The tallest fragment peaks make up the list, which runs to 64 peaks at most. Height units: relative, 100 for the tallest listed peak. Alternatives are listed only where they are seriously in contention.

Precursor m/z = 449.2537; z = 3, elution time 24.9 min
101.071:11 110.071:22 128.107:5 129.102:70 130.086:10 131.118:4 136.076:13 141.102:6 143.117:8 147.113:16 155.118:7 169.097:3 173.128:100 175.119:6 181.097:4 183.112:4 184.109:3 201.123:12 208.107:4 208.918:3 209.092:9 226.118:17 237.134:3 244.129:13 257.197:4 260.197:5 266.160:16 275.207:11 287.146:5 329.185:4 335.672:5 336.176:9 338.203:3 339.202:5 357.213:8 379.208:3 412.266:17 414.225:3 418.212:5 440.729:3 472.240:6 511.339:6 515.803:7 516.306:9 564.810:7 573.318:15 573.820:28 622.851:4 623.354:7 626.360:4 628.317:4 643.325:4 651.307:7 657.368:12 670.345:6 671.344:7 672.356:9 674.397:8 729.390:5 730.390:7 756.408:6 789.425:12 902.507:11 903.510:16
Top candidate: TVDKLDYVHKK [99%]
Theoretical neutral mass: 1344.7402 Da
Precursor mass error: -0.7 ppm
Matched intensity: 63%
Bonds covered: 10 of 10
Protein: Elongation factor G (fusA, A0A9R0NRC4)
Location: 492-502
Protein's organism: Amycolatopsis mediterranei
Observed mass: 1344.739 Da
Peak identities:
147.113  y1 +K
275.207  y2 +K
412.266  y3 +H
511.339  y4 +V
674.397  y5 +Y
789.425  y6 +D
902.507  y7 +L
515.803  y8++ +K
573.318  y9++ +D
622.851  y10++ +V
201.123  b2 +TV
672.356  b6
418.212  b7++ +Y
129.102  y1-H2O
130.086  y1-NH3
257.197  y2-H2O
657.368  y5-NH3
564.810  y9-NH3++
183.112  b2-H2O
173.128  a2
237.134  int. VH
244.129  int. DK
266.160  int. HK
357.213  int. DKL
472.240  int. DKLD
110.071  Imm-H
136.076  Imm-Y

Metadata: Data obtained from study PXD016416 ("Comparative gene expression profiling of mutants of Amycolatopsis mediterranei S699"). The sample analysed here came from Amycolatopsis mediterranei S699. Proteolytic enzyme: trypsin. Analysis was carried out on Q Exactive.